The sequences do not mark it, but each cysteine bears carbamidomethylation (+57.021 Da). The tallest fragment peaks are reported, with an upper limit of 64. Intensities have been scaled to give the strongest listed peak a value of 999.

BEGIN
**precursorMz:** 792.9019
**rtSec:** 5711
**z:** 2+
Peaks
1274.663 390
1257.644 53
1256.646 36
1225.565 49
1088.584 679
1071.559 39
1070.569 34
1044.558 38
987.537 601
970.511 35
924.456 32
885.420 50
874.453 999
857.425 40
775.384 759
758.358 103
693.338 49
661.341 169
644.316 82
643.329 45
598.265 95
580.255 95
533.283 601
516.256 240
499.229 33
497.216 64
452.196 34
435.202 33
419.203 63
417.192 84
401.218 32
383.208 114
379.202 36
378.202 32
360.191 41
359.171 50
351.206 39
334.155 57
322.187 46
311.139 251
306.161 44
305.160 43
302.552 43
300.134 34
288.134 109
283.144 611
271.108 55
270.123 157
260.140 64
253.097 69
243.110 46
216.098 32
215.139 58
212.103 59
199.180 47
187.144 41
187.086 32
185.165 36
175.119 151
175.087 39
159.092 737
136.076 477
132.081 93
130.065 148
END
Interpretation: YFWTLVNQPNFR
Est. probability: 0.99
Close rivals: nothing close
Precursor error: +0.5 ppm | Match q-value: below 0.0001 | Observed mass: 1583.789 Da
Peak identities: 874.453 y7, 775.384 y6, 159.092 imm W, 1088.584 y9, 283.144 a2, 533.283 y4, 987.537 y8, 136.076 imm Y, 1274.663 y10, 311.139 b2, 516.256 y4-NH3, 661.341 y5, 270.123 WT-H2O internal, 175.119 y1, 383.208 WTL-H2O internal, 288.134 WT internal, 758.358 y6-NH3, 598.265 b4, 580.255 b4-H2O, 417.192 FWT-H2O internal, 644.316 y5-NH3, 260.140 WT-CO internal, 497.216 b3, 419.203 y3-NH3, 212.103 PN internal, 215.139 TL internal, 334.155 FW internal, 1257.644 y10-NH3, 359.171 PNF internal, 693.338 b5-H2O, 322.187 y2, 243.110 NQ internal, 306.161 FW-CO internal, 305.160 y2-NH3, 187.144 TL-CO internal, 857.425 y7-NH3, 1071.559 y9-NH3, 1256.646 y10-H2O, 970.511 y8-NH3, 1070.569 y9-H2O, 435.202 FWT internal, 924.456 b7, 401.218 WTL internal

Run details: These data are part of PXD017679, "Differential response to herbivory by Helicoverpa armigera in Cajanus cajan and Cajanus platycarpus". The analysed material came from Cajanus cajan. The sample: material: leaf. The peptides come from proteins digested with trypsin. The mass spectrometer used for acquisition was Q Exactive HF.